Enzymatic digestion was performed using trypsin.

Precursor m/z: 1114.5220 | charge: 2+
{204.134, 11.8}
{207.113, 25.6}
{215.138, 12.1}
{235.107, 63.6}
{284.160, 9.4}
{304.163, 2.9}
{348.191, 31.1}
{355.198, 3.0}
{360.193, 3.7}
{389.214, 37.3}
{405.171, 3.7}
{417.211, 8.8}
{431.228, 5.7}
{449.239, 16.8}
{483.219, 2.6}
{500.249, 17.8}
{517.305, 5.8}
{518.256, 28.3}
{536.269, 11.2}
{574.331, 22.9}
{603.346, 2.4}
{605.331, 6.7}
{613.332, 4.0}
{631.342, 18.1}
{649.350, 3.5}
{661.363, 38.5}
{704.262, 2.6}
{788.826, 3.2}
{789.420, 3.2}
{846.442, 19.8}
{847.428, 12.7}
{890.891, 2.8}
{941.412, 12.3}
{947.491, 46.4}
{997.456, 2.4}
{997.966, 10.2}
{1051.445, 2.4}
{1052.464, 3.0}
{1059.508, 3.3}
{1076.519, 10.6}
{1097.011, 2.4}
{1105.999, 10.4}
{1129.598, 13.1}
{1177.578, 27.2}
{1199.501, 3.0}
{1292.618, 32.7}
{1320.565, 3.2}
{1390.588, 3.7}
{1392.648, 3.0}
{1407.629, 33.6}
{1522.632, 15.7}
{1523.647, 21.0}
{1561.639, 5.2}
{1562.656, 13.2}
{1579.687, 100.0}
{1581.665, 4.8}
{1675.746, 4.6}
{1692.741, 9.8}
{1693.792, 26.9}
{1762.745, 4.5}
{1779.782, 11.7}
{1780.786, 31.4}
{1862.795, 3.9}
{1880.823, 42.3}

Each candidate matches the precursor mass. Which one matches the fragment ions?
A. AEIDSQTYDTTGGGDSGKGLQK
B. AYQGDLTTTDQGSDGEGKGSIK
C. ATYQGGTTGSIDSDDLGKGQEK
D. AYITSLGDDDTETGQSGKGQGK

D, i.e. AYITSLGDDDTETGQSGKGQGK. The b and y ion matches total 0 for A, 5 for B, 1 for C and 24 for D.

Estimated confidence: 0.99
Annotation: [(204.13, "y2"), (207.11, "a2"), (215.14, "internal IT"), (235.11, "b2"), (348.19, "b3"), (389.21, "y4"), (431.23, "b4-H2O"), (449.24, "b4"), (517.31, "y5"), (518.26, "b5-H2O"), (536.27, "b5"), (574.33, "y6"), (631.34, "b6-H2O"), (649.35, "b6"), (661.36, "y7"), (789.42, "y8"), (846.44, "y9"), (947.49, "y10"), (997.46, "y20++"), (1051.45, "b10"), (1059.51, "y11-NH3"), (1076.52, "y11"), (1106.00, "precursor-NH3++"), (1177.58, "y12"), (1292.62, "y13"), (1390.59, "y14-NH3"), (1407.63, "y14"), (1522.63, "y15"), (1523.65, "y15 isotope"), (1562.66, "y16-NH3"), (1579.69, "y16"), (1675.75, "y17-NH3"), (1692.74, "y17"), (1762.75, "y18-NH3"), (1779.78, "y18"), (1880.82, "y19")]